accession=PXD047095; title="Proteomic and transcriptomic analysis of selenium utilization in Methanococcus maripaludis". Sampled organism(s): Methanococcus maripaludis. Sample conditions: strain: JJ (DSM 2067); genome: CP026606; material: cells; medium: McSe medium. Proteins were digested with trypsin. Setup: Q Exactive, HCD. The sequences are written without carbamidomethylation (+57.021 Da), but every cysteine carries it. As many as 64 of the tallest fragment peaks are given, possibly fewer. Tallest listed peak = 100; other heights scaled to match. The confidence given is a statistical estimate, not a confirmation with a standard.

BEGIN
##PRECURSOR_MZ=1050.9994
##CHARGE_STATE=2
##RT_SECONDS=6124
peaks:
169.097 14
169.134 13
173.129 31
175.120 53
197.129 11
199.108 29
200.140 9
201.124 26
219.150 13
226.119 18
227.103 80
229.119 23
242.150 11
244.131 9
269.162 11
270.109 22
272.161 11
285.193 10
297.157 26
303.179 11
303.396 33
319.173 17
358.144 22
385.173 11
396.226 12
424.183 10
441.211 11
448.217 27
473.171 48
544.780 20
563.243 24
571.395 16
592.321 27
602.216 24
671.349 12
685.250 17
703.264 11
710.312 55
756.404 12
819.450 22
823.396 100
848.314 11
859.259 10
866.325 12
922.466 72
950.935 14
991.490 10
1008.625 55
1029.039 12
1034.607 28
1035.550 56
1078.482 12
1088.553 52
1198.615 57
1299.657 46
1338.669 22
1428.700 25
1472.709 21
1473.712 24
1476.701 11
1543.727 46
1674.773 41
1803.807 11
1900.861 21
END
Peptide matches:
#1 SIPEMDETYLVLFDESGR 99%
Mods: none | Formula: C92H141N21O33S | Calculated monoisotopic mass: 2099.9721 Da | Precursor mass error: +5.8 ppm | Explained intensity: 57% | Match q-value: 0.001 | Protein match: Small ribosomal subunit protein eS4 (rps4e, P62428) | Precursor neutral mass: 2099.984 Da | Cleavage: one end was not made by the enzyme
Annotated peaks:
173.129,a2
175.120,y1
199.108,internal-PE-CO
201.124,b2
227.103,internal-PE
319.173,y3
358.144,internal-PEM
448.217,y4
473.171,internal-PEMD
563.243,y5
602.216,internal-PEMDE
703.264,internal-PEMDET
710.312,y6
823.396,y7
922.466,y8
950.935,y16^2
1035.550,y9
1198.615,y10
1299.657,y11
1428.700,y12
1543.727,y13
1674.773,y14
1803.807,y15
1900.861,y16